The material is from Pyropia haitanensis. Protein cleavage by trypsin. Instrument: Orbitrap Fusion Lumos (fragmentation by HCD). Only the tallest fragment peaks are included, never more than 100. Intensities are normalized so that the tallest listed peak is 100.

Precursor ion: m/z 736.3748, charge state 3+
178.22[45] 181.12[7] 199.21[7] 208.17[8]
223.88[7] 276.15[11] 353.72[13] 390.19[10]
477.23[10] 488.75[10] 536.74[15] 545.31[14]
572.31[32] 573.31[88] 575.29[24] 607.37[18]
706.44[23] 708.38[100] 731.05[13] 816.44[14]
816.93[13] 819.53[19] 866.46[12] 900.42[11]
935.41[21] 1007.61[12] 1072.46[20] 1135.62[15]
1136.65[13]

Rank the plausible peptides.
1. RVHTIVISTQHDDEVSNEK [0.99]

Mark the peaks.
706.44 is b6, 935.41 is y8, 1072.46 is y9, 819.53 is b7, 607.37 is b5, 353.72 is b6++, 1007.61 is b9, 276.15 is y2, 390.19 is y3, 477.23 is y4

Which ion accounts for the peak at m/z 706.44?
m/z 706.44, ion b6, the first 6 residues (RVHTIV), charge 1+.

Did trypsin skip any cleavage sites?
The count is 1, after R1.

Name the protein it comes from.
Uncharacterized protein (I4F81_006331, A0ACC3C0V2, Pyropia yezoensis), residues 191 to 209; the same sequence is also encoded elsewhere (other genes: 1).

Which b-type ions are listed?
b5, b6, b7 and b9.